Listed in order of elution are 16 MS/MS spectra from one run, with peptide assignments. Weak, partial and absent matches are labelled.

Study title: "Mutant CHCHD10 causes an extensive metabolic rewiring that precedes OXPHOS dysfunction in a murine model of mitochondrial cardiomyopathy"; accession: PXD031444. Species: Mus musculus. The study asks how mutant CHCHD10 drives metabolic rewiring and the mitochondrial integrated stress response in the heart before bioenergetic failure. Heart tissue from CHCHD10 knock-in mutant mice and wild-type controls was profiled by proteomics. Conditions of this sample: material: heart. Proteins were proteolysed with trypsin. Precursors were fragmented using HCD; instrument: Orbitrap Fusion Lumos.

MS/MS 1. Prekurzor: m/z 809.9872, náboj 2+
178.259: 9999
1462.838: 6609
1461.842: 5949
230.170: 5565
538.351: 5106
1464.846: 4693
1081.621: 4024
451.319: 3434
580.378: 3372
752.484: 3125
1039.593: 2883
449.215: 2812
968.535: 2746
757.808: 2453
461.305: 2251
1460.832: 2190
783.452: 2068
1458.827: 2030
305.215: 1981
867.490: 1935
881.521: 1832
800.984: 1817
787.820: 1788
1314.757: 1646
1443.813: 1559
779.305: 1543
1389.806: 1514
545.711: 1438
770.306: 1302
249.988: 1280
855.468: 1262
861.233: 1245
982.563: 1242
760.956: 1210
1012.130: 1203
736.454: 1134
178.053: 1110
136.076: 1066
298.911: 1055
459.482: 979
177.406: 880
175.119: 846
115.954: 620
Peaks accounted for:
451.319  y1
538.351  y2
752.484  y4
881.521  y5
982.563  y6
1039.593  y7
736.454  y8^2+
580.378  b2
867.490  b5
968.535  b6
1081.621  b7
800.984  precursor-H2O^2+
305.215  cleaved tag
Possible peptides:
- FK(+304.21)GTETISK(+304.21), 99%
Modified residues: a TMTpro tag on K2 and a TMTpro tag on K9 | Share of listed intensity explained: 33%

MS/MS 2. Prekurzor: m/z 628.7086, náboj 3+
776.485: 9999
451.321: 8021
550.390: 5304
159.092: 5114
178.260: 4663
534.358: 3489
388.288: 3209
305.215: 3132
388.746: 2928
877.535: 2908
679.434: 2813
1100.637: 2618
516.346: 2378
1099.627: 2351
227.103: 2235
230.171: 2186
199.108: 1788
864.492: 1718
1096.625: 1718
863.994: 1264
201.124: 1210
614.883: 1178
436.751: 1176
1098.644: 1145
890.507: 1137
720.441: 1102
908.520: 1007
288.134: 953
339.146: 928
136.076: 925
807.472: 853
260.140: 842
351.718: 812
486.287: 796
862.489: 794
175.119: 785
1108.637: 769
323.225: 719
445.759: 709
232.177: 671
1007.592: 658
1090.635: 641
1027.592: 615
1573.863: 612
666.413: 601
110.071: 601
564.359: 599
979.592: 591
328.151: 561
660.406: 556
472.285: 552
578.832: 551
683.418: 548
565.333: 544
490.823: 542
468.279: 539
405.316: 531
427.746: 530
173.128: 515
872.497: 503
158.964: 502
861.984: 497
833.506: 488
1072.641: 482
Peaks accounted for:
451.321  y1
550.390  y2
679.434  y3
776.485  y4
388.746  y4^2+
877.535  y5
534.358  b2
720.441  b3
807.472  b4
908.520  b5
1007.592  b6
1108.637  b7
516.346  b2-H2O
351.718  b3-H2O^2+
890.507  b5-H2O
445.759  b5-H2O^2+
1090.635  b7-H2O
405.316  a1
979.592  a6
173.128  int TV-CO
199.108  int TP
201.124  int TV
227.103  int PE
260.140  int TW-CO
288.134  int TW
328.151  int TPE
159.092  W immonium
305.215  cleaved tag
Possible peptides:
- K(+304.21)TWSTVTPEVK(+304.21), 90%
- (+304.21)-KTWSTVTPEVK(+304.21), 10%
The doubt is over which residue is modified.
Modified residues: a TMTpro tag on K1 and a TMTpro tag on K11 | Share of listed intensity explained: 62%

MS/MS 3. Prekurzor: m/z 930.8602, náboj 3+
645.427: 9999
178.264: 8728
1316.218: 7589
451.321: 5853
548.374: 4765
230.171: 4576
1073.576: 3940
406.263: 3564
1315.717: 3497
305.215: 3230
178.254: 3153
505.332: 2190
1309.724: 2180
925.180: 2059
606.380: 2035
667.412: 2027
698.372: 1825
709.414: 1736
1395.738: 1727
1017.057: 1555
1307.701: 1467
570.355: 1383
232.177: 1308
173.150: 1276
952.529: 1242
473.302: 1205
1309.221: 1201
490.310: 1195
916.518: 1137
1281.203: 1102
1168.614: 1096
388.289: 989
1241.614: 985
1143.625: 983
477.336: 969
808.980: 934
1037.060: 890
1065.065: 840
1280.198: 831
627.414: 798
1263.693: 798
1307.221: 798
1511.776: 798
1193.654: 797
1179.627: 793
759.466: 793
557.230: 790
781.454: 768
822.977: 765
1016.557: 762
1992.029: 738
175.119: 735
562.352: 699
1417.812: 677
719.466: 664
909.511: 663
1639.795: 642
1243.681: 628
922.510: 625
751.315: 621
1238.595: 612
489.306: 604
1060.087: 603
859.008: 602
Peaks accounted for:
451.321  y1
548.374  y2
645.427  y3
759.466  y4
1639.795  y11
1143.625  y14^2+
406.263  b1
505.332  b2
606.380  b3
719.466  b4
1417.812  b7
709.414  b7^2+
822.977  b9^2+
952.529  b11^2+
1016.557  b12^2+
1073.576  b13^2+
627.414  y3-H2O
1065.065  b13-NH3^2+
477.336  a2
925.180  precursor-NH3^3+
305.215  cleaved tag
1017.057  b12^2+ M+1
Possible peptides:
- (+304.21)-TVTIK(+304.21)EDQVMQQNPPK(+304.21), carrying a sodium ion in place of a proton (+21.982 Da) at an undetermined site, 90%

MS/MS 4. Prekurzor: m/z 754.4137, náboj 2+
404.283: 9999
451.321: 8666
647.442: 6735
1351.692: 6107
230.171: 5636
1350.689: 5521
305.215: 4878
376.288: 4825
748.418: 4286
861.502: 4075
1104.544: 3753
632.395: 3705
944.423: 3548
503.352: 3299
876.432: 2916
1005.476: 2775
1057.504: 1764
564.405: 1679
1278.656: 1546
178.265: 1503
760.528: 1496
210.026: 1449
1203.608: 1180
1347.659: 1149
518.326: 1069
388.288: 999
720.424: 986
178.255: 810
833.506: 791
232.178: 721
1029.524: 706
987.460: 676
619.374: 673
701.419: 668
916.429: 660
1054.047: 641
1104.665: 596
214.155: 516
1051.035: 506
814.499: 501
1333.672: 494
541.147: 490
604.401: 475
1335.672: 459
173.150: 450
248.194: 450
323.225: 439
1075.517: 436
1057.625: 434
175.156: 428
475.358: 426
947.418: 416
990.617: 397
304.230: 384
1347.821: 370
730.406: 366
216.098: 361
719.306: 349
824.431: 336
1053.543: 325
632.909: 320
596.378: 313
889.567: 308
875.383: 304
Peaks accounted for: -
Possible peptides: unknown

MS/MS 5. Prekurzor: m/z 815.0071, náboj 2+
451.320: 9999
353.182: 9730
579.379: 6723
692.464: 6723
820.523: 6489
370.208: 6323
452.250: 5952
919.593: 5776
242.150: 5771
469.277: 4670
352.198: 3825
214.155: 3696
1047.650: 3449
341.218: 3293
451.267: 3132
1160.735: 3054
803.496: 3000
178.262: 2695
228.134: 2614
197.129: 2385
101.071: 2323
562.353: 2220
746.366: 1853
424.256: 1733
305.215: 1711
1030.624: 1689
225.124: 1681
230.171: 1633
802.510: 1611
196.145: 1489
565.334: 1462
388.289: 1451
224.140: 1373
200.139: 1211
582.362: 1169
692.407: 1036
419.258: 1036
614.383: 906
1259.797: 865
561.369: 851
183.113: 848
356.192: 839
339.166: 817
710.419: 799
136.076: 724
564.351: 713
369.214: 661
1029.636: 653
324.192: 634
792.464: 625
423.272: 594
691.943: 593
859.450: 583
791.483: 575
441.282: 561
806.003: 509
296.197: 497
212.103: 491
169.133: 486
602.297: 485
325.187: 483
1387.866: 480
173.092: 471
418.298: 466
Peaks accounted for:
451.320  y1
579.379  y2
692.464  y3
820.523  y4
919.593  y5
1047.650  y6
1160.735  y7
1259.797  y8
1387.866  y9
242.150  b2
370.208  b3
469.277  b4
582.362  b5
710.419  b6
561.369  y2-H2O
562.353  y2-NH3
802.510  y4-H2O
803.496  y4-NH3
1030.624  y6-NH3
224.140  b2-H2O
225.124  b2-NH3
352.198  b3-H2O
353.182  b3-NH3
451.267  b4-H2O
452.250  b4-NH3
564.351  b5-H2O
565.334  b5-NH3
692.407  b6-H2O
791.483  b7-H2O
792.464  b7-NH3
101.071  a1
214.155  a2
441.282  a4
806.003  precursor-H2O^2+
200.139  int QV-CO
228.134  int QV
341.218  int IQV
356.192  int QVQ
305.215  cleaved tag
Possible peptides:
- QIQVLQVQLQK(+304.21), 99%
Modified residues: a TMTpro tag on K11 | Share of listed intensity explained: 83%

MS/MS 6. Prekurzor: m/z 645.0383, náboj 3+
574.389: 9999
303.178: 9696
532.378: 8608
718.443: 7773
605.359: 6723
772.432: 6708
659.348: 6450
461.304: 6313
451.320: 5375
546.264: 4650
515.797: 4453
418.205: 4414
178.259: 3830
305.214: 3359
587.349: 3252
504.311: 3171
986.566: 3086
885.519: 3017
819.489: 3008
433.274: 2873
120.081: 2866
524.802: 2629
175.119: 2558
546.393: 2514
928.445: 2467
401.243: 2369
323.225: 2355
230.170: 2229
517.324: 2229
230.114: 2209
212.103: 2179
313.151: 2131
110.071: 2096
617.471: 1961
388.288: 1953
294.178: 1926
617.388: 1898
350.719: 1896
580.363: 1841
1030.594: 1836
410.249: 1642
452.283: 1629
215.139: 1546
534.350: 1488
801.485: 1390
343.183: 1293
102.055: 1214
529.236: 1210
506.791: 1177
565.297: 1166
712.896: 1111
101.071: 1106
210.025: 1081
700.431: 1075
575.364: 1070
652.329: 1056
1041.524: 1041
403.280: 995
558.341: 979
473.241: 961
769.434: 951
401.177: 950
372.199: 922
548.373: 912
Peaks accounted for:
175.119  y1
303.178  y3
418.205  y4
546.264  y5
659.348  y6
772.432  y7
885.519  y8
986.566  y9
433.274  b1
504.311  b2
605.359  b3
718.443  b4
819.489  b5
401.177  y4-NH3
529.236  y5-NH3
587.349  b3-H2O
700.431  b4-H2O
801.485  b5-H2O
1030.594  b7-H2O
212.103  int TQ-H2O
215.139  int TL
230.114  int TQ
101.071  Q immonium
305.214  cleaved tag
Possible peptides:
- (+304.21)-QATLTQTLLIQN(+0.98)GAR, 98%
Modified residues: a TMTpro tag on the N-terminus and deamidation on N12 | Share of listed intensity explained: 47%

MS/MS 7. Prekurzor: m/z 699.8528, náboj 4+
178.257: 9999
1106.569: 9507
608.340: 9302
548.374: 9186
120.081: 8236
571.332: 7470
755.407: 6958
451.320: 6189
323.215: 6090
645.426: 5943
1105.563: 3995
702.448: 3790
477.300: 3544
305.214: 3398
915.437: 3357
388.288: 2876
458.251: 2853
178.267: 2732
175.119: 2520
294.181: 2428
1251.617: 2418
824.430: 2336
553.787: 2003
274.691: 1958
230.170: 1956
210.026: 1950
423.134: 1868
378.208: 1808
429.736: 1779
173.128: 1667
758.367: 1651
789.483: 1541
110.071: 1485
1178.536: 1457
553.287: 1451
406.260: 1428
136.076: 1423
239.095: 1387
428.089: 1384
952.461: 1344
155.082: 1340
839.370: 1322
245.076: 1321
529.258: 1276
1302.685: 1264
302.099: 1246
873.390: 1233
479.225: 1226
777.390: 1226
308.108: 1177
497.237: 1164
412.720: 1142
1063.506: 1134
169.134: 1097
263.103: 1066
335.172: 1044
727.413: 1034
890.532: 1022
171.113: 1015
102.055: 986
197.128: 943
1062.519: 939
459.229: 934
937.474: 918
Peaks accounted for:
451.320  y1
548.374  y2
274.691  y2^2+
645.426  y3
323.215  y3^2+
702.448  y4
789.483  y5
890.532  y6
406.260  b1
477.300  b2
608.340  b3
755.407  b4
915.437  b5
1062.519  b6
727.413  a4
155.082  int GP
245.076  int DE
263.103  int FD
302.099  int DEG
308.108  int FC(+57.02)
423.134  int C(+57.02)FD
102.055  E immonium
120.081  F immonium
305.214  cleaved tag
Possible peptides:
- (+304.21)-TAMFC(+57.02)FDEGSSTP(+15.99)GPTSGPPK(+304.21) via the M+1 peak, 85%
- (+304.21)-TAMFC(+57.02)FDEGSSTPGP(+15.99)TSGPPK(+304.21) via the M+1 peak, 5%
The doubt is over which residue is modified.
Modified residues: a TMTpro tag on the N-terminus, carbamidomethylation on C5, oxidation on P13 and a TMTpro tag on K21 | Share of listed intensity explained: 48%

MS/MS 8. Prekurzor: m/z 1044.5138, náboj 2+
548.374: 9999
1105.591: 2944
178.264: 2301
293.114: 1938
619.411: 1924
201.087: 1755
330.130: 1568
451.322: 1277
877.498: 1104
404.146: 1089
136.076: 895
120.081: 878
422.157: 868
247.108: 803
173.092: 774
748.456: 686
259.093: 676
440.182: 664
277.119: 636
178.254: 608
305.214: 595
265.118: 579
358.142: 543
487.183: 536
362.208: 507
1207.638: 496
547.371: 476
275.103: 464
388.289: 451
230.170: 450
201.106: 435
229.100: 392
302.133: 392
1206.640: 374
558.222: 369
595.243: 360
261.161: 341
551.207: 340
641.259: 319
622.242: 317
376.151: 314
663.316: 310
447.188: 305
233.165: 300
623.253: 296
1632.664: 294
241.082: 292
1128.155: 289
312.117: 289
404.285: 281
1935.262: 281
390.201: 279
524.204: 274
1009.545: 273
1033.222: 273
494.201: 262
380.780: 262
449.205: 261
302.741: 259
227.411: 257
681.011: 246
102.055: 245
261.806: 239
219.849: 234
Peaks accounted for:
451.322  y1
548.374  y2
619.411  y3
748.456  y4
877.498  y5
1105.591  y7
1206.640  y8
201.087  b2
330.130  b3
622.242  b5
312.117  b3-H2O
173.092  a2
302.133  a3
201.106  int PM-CO
229.100  int PM
233.165  int FL-CO
241.082  int EE-H2O
259.093  int EE
261.161  int FL
265.118  int EY-CO
275.103  int EY-H2O
277.119  int EF
293.114  int EY
358.142  int PME
362.208  int FLT
390.201  int EFL
404.146  int EEY-H2O
422.157  int EEY
440.182  int YEF
487.183  int PMEE
558.222  int PMEEA
102.055  E immonium
120.081  F immonium
136.076  Y immonium
305.214  cleaved tag
1207.638  y8 M+1
Possible peptides:
- AEEYEFLTPMEEAPK(+304.21), 99%
Modified residues: a TMTpro tag on K15 | Share of listed intensity explained: 77%

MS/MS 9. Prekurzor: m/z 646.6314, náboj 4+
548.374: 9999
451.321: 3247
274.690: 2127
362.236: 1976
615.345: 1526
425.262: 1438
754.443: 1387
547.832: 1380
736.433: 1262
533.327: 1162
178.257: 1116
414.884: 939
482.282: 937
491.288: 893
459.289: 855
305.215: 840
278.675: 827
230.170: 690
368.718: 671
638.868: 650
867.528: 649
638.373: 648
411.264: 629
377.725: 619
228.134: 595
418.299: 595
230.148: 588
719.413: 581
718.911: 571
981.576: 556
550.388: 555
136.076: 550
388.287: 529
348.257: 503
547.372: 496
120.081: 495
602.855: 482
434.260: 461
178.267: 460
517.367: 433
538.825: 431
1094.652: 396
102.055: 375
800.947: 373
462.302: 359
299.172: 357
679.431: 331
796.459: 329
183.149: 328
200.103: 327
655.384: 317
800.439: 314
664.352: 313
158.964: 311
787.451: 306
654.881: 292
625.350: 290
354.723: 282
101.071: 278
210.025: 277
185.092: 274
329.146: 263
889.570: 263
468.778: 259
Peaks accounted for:
451.321  y1
548.374  y2
274.690  y2^2+
362.236  b1
459.289  b2
754.443  b5
867.528  b6
981.576  b7
1094.652  b8
736.433  b5-H2O
200.103  int QA
228.134  int LN
299.172  int QAV
329.146  int QAQ(+0.98)
101.071  Q immonium
305.215  cleaved tag
Possible peptides:
- (+304.21)-GPPPTLNLQAVQAQ(+0.98)TTLPK(+304.21), 50%
- (+304.21)-GPPPTLNLQAVQ(+0.98)AQTTLPK(+304.21), 15%
- (+304.21)-GPPPTLNLQ(+0.98)AVQAQTTLPK(+304.21), 10%
- (+304.21)-GPPPTLNLQAVQAQTTLPK(+304.21) via the M+1 peak, 10%
The extra dalton could be deamidation or an isotope peak.

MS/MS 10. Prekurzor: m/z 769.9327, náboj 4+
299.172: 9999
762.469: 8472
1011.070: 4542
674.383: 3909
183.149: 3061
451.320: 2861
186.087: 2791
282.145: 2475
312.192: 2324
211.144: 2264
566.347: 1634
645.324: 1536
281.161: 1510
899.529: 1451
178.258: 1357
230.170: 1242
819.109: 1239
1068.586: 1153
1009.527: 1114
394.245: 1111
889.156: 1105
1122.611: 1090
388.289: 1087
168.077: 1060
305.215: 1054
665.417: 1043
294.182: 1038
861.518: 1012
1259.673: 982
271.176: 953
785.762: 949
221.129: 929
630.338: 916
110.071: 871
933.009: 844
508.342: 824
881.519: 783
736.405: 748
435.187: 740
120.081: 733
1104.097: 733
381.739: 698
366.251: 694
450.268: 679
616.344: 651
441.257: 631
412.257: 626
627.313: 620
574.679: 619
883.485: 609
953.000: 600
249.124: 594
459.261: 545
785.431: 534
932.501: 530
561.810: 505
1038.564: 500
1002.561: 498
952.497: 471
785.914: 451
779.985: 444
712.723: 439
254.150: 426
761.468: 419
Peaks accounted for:
451.320  y1
566.347  y2
665.417  y3
762.469  y4
381.739  y4^2+
899.529  y5
450.268  y5^2+
779.985  y8^2+
861.518  y9^2+
574.679  y9^3+
1011.070  y12^2+
674.383  y12^3+
1068.586  y13^2+
712.723  y13^3+
1104.097  y14^2+
736.405  y14^3+
785.431  y15^3+
819.109  y16^3+
889.156  y18^3+
186.087  b2
299.172  b3
412.257  b4
881.519  y5-H2O
1002.561  y12-NH3^2+
168.077  b2-H2O
281.161  b3-H2O
282.145  b3-NH3
394.245  b4-H2O
1038.564  b10-H2O
271.176  a3
183.149  int LP-CO
211.144  int LP
221.129  int TF-CO
249.124  int TF
294.182  int PLT-H2O
312.192  int PLT
435.187  int TFAD
459.261  int PLTF
645.324  int PLTFAD
1009.527  int PSDYNK(+304.21)
110.071  H immonium
120.081  F immonium
305.215  cleaved tag
785.762  y15^3+ M+1
Possible peptides:
- QGLLPLTFADPSDYNK(+304.21)IHPVDK(+304.21), 99%
Modified residues: a TMTpro tag on K16 and a TMTpro tag on K22 | Share of listed intensity explained: 83%

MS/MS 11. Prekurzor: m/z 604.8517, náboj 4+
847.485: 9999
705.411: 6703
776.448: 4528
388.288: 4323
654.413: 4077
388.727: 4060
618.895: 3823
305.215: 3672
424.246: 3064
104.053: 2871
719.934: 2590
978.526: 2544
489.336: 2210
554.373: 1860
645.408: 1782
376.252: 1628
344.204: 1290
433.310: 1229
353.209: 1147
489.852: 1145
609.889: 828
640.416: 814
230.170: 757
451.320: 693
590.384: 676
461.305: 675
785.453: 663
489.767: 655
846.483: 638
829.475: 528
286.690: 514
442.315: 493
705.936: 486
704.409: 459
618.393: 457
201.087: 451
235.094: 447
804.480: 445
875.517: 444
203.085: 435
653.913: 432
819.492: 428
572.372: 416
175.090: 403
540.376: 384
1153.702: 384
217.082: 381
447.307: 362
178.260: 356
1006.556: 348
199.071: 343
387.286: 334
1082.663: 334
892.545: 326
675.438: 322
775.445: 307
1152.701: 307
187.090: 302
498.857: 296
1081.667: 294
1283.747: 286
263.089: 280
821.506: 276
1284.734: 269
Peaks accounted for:
451.320  y1
442.315  y2^2+
498.857  y3^2+
554.373  y4^2+
618.895  y5^2+
654.413  y6^2+
719.934  y7^2+
785.453  y8^2+
376.252  b1
489.336  b2
590.384  b3
705.411  b4
776.448  b5
847.485  b6
978.526  b7
433.310  y1-H2O
609.889  y5-H2O^2+
645.408  y6-H2O^2+
572.372  b3-H2O
829.475  b6-H2O
819.492  a6
175.090  int AM-CO
199.071  int TD-H2O
201.087  int AE
203.085  int AM
217.082  int TD
235.094  int MM-CO
263.089  int MM
104.053  M immonium
305.215  cleaved tag
Possible peptides:
- (+304.21)-AITDAAMMAEE(-18.01)LK(+304.21)K(+304.21), 85%
Modified residues: a TMTpro tag on the N-terminus, dehydration on E11, a TMTpro tag on K13 and a TMTpro tag on K14 | Share of listed intensity explained: 68%

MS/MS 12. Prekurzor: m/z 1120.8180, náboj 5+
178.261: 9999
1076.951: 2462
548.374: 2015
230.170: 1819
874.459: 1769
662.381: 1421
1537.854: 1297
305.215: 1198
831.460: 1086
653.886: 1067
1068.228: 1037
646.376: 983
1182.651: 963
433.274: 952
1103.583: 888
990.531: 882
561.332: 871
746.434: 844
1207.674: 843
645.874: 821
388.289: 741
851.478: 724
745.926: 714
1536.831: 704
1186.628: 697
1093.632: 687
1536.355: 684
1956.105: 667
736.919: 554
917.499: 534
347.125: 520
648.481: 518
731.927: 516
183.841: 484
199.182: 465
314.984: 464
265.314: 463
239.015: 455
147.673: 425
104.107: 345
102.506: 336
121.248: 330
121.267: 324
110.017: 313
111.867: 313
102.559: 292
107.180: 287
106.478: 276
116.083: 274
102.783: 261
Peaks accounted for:
548.374  y2
645.874  y8^2+
1093.632  y17^2+
1076.951  y24^3+
433.274  b1
561.332  b2
662.381  b3
874.459  b5
653.886  b6^2+
745.926  b8^2+
851.478  b10^2+
990.531  b12^2+
736.919  b8-H2O^2+
746.434  int TPDK(+304.21)
831.460  int PEK(+304.21)GD
305.215  cleaved tag
646.376  y8^2+ M+1
Possible peptides:
- (+304.21)-QQTPDK(+304.21)PSPNMFYIDPEK(+304.21)GDIVTVVSPALLDRETLENPK(+304.21) via the M+1 peak, 85%
Modified residues: a TMTpro tag on the N-terminus, a TMTpro tag on K6, a TMTpro tag on K18 and a TMTpro tag on K39 | Share of listed intensity explained: 40%

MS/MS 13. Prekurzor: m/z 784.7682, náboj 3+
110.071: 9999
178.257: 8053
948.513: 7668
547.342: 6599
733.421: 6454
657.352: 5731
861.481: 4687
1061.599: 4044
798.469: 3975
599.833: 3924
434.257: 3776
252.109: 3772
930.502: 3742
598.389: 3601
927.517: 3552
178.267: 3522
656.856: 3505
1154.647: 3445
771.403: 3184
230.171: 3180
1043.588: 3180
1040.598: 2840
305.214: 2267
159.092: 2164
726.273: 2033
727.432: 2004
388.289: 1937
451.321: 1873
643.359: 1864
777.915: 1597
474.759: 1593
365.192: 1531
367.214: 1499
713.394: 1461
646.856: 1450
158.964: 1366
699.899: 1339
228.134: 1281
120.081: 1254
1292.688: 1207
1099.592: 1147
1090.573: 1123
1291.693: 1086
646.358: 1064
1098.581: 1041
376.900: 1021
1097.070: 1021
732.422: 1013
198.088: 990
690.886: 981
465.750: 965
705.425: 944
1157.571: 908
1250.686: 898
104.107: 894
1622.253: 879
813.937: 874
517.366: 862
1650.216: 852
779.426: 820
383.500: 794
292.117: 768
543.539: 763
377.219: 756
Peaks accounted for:
598.389  y2
727.432  y3
798.469  y4
927.517  y5
1040.598  y6
1154.647  y7
1291.693  y8
646.358  y8^2+
434.257  b1
547.342  b2
733.421  b3
861.481  b4
948.513  b5
1061.599  b6
599.833  b7^2+
656.856  b8^2+
713.394  b9^2+
777.915  b10^2+
930.502  b5-H2O
1043.588  b6-H2O
705.425  a3
228.134  int NL
252.109  int HN
365.192  int IHN
110.071  H immonium
120.081  F immonium
159.092  W immonium
305.214  cleaved tag
646.856  y8^2+ M+1
1292.688  y8 M+1
Possible peptides:
- (+304.21)-ELWQSIHNLEAEK(+304.21)F, 99%
Modified residues: a TMTpro tag on the N-terminus and a TMTpro tag on K13 | Share of listed intensity explained: 63% | Cleavage: one end was not made by the enzyme

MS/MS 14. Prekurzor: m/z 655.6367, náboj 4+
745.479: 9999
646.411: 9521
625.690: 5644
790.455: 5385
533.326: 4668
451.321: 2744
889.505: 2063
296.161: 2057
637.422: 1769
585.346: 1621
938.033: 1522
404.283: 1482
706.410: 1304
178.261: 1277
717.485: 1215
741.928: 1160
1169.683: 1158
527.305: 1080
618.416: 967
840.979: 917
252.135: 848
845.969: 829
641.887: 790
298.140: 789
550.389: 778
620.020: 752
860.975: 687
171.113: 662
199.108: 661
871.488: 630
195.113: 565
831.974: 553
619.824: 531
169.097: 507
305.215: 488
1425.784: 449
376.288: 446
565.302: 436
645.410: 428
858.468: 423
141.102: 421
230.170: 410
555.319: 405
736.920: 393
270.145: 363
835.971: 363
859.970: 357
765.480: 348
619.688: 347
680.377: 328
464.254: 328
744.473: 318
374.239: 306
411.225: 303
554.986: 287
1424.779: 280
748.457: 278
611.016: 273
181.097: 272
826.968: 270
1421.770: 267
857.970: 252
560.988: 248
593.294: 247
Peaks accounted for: -
Possible peptides: no reliable match

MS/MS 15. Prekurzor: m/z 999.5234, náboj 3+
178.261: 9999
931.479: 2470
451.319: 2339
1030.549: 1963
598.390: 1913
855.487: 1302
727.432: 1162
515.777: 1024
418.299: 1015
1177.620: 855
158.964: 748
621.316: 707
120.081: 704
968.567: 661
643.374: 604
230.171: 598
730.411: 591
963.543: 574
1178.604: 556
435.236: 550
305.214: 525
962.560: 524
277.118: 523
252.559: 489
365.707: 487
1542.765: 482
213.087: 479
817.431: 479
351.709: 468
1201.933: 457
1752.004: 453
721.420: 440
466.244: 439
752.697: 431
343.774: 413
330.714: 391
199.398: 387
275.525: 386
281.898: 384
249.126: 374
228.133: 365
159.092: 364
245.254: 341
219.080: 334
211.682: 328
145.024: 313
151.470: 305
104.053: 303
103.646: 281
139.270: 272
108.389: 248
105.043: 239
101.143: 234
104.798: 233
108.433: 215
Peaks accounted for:
451.319  y1
598.390  y2
727.432  y3
855.487  y4
968.567  y5
418.299  b1
643.374  b4
730.411  b5
817.431  b6
931.479  b7
1030.549  b8
1177.620  b9
1542.765  b12
104.053  M immonium
120.081  F immonium
305.214  cleaved tag
Possible peptides:
- (+304.21)-IE(-18.01)GGSSNVFSMFEQTQIQEFK(+304.21), 80%

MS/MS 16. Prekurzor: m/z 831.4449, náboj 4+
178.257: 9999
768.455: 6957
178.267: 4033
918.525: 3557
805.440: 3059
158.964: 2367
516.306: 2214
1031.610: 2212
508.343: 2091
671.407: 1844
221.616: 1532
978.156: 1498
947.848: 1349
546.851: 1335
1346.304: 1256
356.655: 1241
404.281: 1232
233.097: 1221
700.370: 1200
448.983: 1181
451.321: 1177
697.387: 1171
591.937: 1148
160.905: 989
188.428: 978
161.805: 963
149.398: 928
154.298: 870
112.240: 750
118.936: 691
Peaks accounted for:
451.321  y1
508.343  y2
671.407  y3
768.455  y4
404.281  b1
805.440  b5
918.525  b6
1031.610  b7
Possible peptides:
- (+304.21)-VTNGELLAQYM(+15.99)AEAASELGPSTPYGK(+304.21) via the M+1 peak, 80%
- (+304.21)-VTNGELLAQYMAEAASELGP(+15.99)STPYGK(+304.21) via the M+1 peak, 10%
The doubt is over which residue is modified.